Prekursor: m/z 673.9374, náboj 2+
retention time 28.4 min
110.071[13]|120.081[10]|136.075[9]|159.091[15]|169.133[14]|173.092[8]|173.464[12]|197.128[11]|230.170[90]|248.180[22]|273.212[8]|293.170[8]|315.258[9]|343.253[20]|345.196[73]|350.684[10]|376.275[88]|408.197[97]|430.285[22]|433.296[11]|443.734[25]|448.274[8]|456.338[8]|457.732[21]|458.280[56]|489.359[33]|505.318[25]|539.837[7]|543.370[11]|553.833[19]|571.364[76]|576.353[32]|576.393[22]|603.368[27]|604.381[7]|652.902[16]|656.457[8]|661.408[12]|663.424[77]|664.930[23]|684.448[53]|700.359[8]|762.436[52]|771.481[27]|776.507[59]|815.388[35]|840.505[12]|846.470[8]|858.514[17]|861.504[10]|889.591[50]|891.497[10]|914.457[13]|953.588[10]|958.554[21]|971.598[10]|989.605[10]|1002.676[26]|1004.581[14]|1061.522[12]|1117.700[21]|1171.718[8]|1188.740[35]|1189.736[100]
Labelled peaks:
376.28	y1
489.36	y2
576.39	y3
663.42	y4
776.51	y5
889.59	y6
1002.68	y7
345.20	b1
458.28	b2
571.36	b3
684.45	b4
771.48	b5
858.51	b6
971.60	b7
840.51	b6-H2O
953.59	b7-H2O
430.29	a2
543.37	a3
656.46	a4
664.93	p-H2O 2+
230.17	intact tag
Ranking:
  (tmt)-DILLSSLK(tmt) [high]
PTMs: a TMT 6/10/11-plex tag on the N-terminus and a TMT 6/10/11-plex tag on K8
Monoisotopic mass: 1345.8586 Da
Mass error: +1.2 ppm
Explained intensity: 50%
Cleavages seen: 7 of 7
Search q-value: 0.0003
Source protein: Uncharacterized protein (CTHT_0026960, G0S6V0)
Location: 49-56
Species: Chaetomium thermophilum
Measured neutral mass: 1345.860 Da
Order not fixed by the main ion series: none

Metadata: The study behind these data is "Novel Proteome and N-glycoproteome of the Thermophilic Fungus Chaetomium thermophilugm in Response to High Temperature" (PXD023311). Sample: Thermochaetoides thermophila. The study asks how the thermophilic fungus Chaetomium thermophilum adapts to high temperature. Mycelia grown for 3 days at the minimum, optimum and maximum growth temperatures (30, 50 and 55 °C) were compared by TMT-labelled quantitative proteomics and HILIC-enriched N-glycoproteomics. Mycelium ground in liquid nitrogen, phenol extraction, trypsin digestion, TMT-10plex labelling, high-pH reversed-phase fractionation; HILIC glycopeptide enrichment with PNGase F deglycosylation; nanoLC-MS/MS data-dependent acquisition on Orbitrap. The digestion used trypsin. Instrument: Q Exactive Plus; fragmentation: HCD.